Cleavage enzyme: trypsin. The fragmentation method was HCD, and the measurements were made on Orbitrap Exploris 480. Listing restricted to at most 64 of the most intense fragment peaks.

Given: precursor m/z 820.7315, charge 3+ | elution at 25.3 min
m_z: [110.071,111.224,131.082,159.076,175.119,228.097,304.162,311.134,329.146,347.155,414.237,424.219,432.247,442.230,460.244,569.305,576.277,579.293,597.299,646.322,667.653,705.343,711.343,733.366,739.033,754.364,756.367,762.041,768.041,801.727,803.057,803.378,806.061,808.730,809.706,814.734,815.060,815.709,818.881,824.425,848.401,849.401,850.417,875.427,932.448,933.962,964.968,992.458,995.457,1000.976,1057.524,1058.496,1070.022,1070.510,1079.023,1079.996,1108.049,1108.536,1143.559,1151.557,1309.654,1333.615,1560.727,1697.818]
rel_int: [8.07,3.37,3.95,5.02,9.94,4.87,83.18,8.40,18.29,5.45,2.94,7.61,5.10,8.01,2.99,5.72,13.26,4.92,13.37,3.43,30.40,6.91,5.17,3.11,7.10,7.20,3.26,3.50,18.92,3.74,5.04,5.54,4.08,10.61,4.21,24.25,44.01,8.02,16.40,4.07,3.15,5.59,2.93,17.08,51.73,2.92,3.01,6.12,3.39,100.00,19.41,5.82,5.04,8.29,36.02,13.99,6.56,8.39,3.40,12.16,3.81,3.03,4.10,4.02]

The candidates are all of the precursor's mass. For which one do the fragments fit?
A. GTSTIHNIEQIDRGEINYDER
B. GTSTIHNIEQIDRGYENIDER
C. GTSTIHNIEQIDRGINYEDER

GTSTIHNIEQIDRGYENIDER, candidate B. Counting the matched b and y ions gives 21 for A, 23 for B and 21 for C.

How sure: 0.99
Peak identities: 110.071 is Imm-H; 131.082 is a(2); 159.076 is b(2); 175.119 is y(1); 228.097 is b(3)-H2O; 304.162 is y(2); 329.146 is b(4)-H2O; 347.155 is b(4); 432.247 is a(5); 442.230 is b(5)-H2O; 460.244 is b(5); 569.305 is a(6); 576.277 is y(9)++; 579.293 is b(6)-H2O; 597.299 is b(6); 646.322 is y(5); 711.343 is b(7); 733.366 is b(13)++; 739.033 is y(18)+++; 754.364 is y(12)++; 768.041 is y(19)+++; 801.727 is y(20)+++; 814.734 is precursor-H2O+++; 815.060 is precursor-NH3+++; 818.881 is y(13)++; 824.425 is b(8); 875.427 is y(14)++; 932.448 is y(15)++; 964.968 is b(17)++; 992.458 is y(16)-NH3++; 995.457 is y(8); 1000.976 is y(16)++; 1057.524 is y(17)++; 1070.022 is b(19)-H2O++; 1070.510 is b(19)-NH3++; 1079.023 is b(19)++; 1108.049 is y(18)++; 1151.557 is y(9); 1309.654 is b(12)